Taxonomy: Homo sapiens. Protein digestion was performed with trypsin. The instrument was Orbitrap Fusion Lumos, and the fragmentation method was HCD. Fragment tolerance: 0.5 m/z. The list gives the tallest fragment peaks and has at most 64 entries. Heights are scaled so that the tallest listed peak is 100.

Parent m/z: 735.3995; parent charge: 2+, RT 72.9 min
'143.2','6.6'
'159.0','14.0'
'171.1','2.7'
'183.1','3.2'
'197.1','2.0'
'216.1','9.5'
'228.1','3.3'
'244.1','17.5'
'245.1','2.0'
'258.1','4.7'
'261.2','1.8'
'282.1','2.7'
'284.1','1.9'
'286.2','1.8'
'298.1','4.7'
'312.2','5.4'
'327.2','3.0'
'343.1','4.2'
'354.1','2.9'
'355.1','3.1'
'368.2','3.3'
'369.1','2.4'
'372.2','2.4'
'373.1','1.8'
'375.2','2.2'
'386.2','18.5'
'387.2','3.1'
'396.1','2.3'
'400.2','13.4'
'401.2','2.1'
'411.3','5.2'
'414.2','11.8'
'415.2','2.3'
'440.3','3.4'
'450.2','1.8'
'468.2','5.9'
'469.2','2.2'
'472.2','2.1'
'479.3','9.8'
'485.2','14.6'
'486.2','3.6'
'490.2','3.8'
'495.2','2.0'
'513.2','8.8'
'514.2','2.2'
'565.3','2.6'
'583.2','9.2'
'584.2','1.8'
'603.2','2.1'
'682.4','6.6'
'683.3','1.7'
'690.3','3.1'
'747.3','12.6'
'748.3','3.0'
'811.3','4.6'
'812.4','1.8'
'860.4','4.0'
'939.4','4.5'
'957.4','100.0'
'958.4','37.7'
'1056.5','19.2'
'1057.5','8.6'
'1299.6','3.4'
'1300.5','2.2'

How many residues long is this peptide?
Its length is 14 residues.

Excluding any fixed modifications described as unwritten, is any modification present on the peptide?
No modification to report.

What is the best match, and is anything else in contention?
GIGWVPIGSVEVEK
Confidence in the match: 90%
Competing matches: none in contention

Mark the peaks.
  143.2 a2
  159.0 imm. W
  171.1 b2
  228.1 b3
  258.1 y2-H2O
  375.2 y3
  386.2 a4
  396.1 b4-H2O
  414.2 b4
  415.2 b4 isotope
  479.3 y9++
  485.2 a5
  495.2 b5-H2O
  513.2 b5
  514.2 b5 isotope
  603.2 y5
  690.3 y6
  747.3 y7
  748.3 y7 isotope
  860.4 y8
  939.4 y9-H2O
  957.4 y9
  958.4 y9 isotope
  1056.5 y10
  1057.5 y10 isotope
  1299.6 y12
  1300.5 y12 isotope

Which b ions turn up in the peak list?
b2, b3, b4 and b5.

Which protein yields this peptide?
Nebulin (NEB, P20929), residues 3879 to 3892.